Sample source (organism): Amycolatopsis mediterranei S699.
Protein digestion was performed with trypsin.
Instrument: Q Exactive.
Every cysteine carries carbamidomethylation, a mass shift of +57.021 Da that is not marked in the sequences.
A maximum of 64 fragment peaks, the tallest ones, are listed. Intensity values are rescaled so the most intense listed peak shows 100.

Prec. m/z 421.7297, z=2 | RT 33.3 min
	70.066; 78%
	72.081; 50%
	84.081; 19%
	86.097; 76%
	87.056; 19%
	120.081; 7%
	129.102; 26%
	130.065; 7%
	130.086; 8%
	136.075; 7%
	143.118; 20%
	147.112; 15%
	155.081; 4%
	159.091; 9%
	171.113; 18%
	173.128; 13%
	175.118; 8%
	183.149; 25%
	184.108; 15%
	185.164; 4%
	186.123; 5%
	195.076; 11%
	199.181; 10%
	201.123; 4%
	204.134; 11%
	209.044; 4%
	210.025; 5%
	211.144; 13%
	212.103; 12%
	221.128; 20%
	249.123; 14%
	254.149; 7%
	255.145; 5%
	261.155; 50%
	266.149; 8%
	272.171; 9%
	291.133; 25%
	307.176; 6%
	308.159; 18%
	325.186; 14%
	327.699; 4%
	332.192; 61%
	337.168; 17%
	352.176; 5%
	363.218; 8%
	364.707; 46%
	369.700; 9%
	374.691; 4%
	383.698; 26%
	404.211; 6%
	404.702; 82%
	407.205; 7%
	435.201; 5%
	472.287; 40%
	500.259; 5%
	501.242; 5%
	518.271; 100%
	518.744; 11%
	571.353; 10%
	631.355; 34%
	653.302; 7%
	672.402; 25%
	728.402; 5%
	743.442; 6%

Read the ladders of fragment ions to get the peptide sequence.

A neutral mass of 841.445 Da follows from the precursor at m/z 421.7297 with charge 2+.

From a start of water plus a proton (19.018), the y ions read from the C-terminal end:
y1 147.112: +128.094 = K
y2 204.134: +57.022 = G
y3 261.155: +57.021 = G
y4 332.192: +71.037 = A
y5 518.271: +186.079 = W
y6 631.355: +113.084 = L/I
y7 728.402: +97.047 = P
How far from the last y ion to MH+? 114.05 = N

The b series goes from the N-terminus, and its starting value is a proton (1.007):
b2 212.103: +211.096 = a gap that could be N + P
b3 325.186: +113.083 = L/I

This spectrum was matched to NPLWAGGK, which has a computed mass of 841.445 Da. These steps cannot tell L from I.

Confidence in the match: 99%
Peak assignments:
imm. P 70.066
imm. K-NH3 84.081
imm. L/I 86.097
a1 87.056
y1-H2O 129.102
y1-NH3 130.086
y1 147.112
imm. W 159.091
int(PL-CO) 183.149
a2 184.108
y2-H2O 186.123
b2-NH3 195.076
y2 204.134
int(PL) 211.144
b2 212.103
y3 261.155
b3-H2O 307.176
b3-NH3 308.159
b3 325.186
y4 332.192
y7²⁺ 364.707
y5-NH3 501.242
y5 518.271
y6 631.355
y7 728.402
Another precursor seems to contribute: VATVSLPR [z=2] - b2 171.113, y1 175.118, y2 272.171, y4 472.287, y5 571.353, y6 672.402, y7 743.442